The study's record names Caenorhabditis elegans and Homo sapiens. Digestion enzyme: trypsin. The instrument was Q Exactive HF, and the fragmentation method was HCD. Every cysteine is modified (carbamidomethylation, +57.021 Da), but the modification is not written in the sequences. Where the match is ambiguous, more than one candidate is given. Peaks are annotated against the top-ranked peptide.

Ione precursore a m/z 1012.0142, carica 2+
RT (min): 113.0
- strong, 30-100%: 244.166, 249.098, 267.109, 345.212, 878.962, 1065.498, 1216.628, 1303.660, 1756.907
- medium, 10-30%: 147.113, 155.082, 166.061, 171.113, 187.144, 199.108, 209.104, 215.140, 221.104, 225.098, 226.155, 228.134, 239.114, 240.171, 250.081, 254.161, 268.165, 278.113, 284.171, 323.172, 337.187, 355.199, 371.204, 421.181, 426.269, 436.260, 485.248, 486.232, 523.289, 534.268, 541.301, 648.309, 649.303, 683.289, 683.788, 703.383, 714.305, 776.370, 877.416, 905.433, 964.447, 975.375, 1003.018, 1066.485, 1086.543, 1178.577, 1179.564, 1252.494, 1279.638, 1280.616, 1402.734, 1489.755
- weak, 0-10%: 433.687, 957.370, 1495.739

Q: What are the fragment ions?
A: [(147.11, "y1"), (155.08, "int(PG)"), (171.11, "int(GL)"), (187.14, "int(TL-CO)"), (199.11, "int(PT)"), (215.14, "int(TL)"), (226.16, "y2-H2O"), (239.11, "a2"), (244.17, "y2"), (249.10, "b2-H2O"), (267.11, "b2"), (268.17, "int(PGL)"), (345.21, "y3"), (355.20, "int(PGLS)"), (421.18, "b4"), (534.27, "b5"), (541.30, "int(PGLSVS)"), (703.38, "y6"), (878.96, "y17++"), (905.43, "y8"), (1003.02, "parent-H2O++"), (1216.63, "y11"), (1303.66, "y12"), (1402.73, "y13"), (1489.76, "y14"), (1756.91, "y17")]

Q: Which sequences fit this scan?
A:
1) EHPGLSVSPTLSDNMLTPK (0.99)

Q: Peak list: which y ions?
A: y1, y2, y3, y6, y8, y11, y12, y13, y14 and y17.

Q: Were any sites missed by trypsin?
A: None.